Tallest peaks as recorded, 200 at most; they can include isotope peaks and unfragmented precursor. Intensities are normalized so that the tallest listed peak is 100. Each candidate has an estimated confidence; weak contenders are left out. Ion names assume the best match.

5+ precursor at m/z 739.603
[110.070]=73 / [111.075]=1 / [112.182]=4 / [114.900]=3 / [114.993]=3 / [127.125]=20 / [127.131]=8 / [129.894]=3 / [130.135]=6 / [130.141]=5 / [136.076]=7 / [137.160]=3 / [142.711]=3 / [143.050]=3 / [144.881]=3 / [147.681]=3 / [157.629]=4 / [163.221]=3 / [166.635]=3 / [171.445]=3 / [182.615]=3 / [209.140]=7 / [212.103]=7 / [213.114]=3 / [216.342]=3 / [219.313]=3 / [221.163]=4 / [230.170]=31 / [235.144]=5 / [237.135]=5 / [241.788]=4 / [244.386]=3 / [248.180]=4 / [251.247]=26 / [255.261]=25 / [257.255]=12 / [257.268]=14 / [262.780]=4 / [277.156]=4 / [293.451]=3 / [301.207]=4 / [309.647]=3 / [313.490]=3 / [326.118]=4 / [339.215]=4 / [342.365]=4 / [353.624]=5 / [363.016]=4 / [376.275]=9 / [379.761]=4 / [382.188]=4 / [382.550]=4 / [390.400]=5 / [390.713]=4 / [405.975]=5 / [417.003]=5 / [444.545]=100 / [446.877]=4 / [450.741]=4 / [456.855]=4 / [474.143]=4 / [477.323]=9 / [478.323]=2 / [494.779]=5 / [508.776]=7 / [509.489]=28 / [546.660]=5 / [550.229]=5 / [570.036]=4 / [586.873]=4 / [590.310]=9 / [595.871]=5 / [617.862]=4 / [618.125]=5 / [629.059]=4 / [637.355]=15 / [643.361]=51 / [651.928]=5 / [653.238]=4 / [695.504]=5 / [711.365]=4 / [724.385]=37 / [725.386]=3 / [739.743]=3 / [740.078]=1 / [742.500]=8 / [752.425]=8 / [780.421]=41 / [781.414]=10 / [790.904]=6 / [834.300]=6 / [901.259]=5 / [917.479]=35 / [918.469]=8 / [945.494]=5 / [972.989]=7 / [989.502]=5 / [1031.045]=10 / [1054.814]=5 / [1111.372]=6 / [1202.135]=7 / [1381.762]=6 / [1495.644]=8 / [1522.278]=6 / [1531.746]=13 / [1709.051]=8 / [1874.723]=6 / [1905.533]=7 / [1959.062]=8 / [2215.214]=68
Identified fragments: 376.275 -> y1+, 477.323 -> y2+, 637.355 -> y3+, 724.385 -> y4+, 918.469 -> y6+, 989.502 -> y7+, 1531.746 -> y12+, 301.207 -> b1+, 643.361 -> b4+, 780.421 -> b5+, 390.713 -> b5++, 917.479 -> b6+, 508.776 -> b7++, 590.310 -> b8++, 752.425 -> a5+, 110.070 -> immonium H, 136.076 -> immonium Y, 230.170 -> tag ion, 127.125 -> reporter ion, 127.131 -> reporter ion, 130.135 -> reporter ion, 130.141 -> reporter ion, 111.075 -> immonium H iso1, 478.323 -> y2+ iso1, 725.386 -> y4+ iso1
Best hit: [+229.1629]-ALNDHHVYLEGTLLK[+229.1629]PNMVTAGHSC[+57.0215]TK[+229.1629]
Probability: 0.99
PTMs: a TMT 6/10/11-plex tag on the N-terminus, a TMT 6/10/11-plex tag on K15, carbamidomethylation on C25 and a TMT 6/10/11-plex tag on K27 | Share of listed intensity explained: 39% | Cleavages seen: 13 of 26 | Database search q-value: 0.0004

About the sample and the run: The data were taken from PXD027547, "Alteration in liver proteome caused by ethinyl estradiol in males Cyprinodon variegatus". The biological material was derived from Cyprinodon variegatus. Experimental condition: run type: fraction series; material: liver; sex: male; TMT mix: 5 ethinyl estradiol 100 ng/L pools and 5 solvent control (DMSO) pools; time: 7 days exposure. Protein cleavage by trypsin. The instrument in this experiment was LTQ Orbitrap Elite.